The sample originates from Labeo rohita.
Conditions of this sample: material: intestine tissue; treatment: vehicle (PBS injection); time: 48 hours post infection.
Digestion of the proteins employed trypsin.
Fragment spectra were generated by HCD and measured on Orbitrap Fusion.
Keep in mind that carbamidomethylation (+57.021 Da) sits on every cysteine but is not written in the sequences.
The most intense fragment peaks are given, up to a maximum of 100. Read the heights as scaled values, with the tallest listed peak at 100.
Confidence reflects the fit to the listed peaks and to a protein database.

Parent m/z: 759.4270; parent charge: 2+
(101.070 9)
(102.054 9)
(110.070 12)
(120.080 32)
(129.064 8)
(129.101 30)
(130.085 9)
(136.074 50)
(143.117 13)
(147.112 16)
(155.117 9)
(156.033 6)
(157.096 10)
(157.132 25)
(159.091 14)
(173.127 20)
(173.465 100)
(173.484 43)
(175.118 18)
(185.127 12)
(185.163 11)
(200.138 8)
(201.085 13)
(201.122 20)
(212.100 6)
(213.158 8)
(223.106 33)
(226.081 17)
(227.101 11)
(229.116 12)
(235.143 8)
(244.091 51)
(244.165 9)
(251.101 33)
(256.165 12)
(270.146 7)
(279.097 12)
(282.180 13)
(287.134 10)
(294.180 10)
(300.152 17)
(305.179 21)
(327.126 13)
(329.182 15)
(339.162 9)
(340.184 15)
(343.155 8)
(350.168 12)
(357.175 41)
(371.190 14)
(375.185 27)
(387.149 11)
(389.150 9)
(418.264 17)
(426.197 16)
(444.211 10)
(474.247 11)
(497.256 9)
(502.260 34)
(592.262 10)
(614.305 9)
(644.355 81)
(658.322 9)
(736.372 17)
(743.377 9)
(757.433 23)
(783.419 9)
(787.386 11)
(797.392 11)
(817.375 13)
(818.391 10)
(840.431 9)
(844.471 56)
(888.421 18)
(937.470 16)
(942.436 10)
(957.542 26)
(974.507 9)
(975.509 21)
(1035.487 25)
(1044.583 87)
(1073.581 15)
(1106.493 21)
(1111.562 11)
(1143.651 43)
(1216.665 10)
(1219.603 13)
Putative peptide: SSSIVSLSLPELTGK
Certainty: very strong, 99%
Formula: C66H116N16O24
Explained intensity: 32%
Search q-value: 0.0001
Precursor neutral mass: 1516.839 Da
Order not fixed by the main ion series: S1-I4, S6-L7, P10-E11, T13-G14
Fragment assignments: 102.054 immonium E | 129.101 y1-H2O+ | 130.085 y1-NH3+ | 147.112 y1+ | 244.091 b3-H2O+ | 305.179 y3+ | 340.184 internal-LPE | 357.175 b4-H2O+ | 375.185 b4+ | 418.264 y4+ | 474.247 b5+ | 644.355 y6+ | 757.433 y7+ | 844.471 y8+ | 1044.583 y10+ | 1143.651 y11+